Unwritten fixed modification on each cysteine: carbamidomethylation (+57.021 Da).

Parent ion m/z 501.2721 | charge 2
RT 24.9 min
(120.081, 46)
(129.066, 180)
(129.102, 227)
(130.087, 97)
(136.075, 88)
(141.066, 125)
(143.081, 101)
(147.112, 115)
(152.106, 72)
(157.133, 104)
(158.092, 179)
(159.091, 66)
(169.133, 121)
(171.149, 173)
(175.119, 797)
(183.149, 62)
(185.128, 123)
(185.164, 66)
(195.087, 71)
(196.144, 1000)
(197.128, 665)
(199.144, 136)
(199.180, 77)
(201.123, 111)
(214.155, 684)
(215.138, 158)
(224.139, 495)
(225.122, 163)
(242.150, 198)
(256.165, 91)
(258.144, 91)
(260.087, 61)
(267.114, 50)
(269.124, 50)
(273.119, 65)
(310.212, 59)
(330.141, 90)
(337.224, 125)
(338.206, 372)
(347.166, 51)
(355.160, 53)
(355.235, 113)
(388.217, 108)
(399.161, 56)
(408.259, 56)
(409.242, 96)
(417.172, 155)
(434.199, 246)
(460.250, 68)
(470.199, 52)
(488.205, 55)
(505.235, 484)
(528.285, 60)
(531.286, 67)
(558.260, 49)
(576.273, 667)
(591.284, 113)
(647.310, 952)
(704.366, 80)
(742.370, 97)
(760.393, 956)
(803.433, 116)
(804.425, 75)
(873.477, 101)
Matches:
1. QLLAAASGDR (prob. 99%)
Modified residues: none
Theoretical neutral mass: 1000.5302 Da
Precursor mass error: -0.5 ppm
Share of listed intensity explained: 61%
Bonds covered: 8 of 9
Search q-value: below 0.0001
Protein's organism: Proteus mirabilis
Interpreted peaks:
y1: 175.119
y3: 347.166
y4: 434.199
y5: 505.235
y6: 576.273
y7: 647.310
y8: 760.393
y9: 873.477
b2: 242.150
b3: 355.235
y1-NH3: 158.092
y2-NH3: 273.119
y3-NH3: 330.141
y4-NH3: 417.172
y5-NH3: 488.205
y6-H2O: 558.260
b2-H2O: 224.139
b2-NH3: 225.122
b3-H2O: 337.224
b3-NH3: 338.206
b4-H2O: 408.259
b4-NH3: 409.242
a2: 214.155
AA internal: 143.081
LA-CO internal: 157.133
LA internal: 185.128
LAA internal: 256.165
SGD internal: 260.087

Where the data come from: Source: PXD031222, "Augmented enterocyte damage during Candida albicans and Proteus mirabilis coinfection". The study covers Candida albicans and Proteus mirabilis HI4320. The sample: strain: HI4320; medium: KBM cell culture medium; treatment: none (unconditioned medium); time: 5 h. The protein sample was treated with trypsin for digestion. The data come from Q Exactive HF.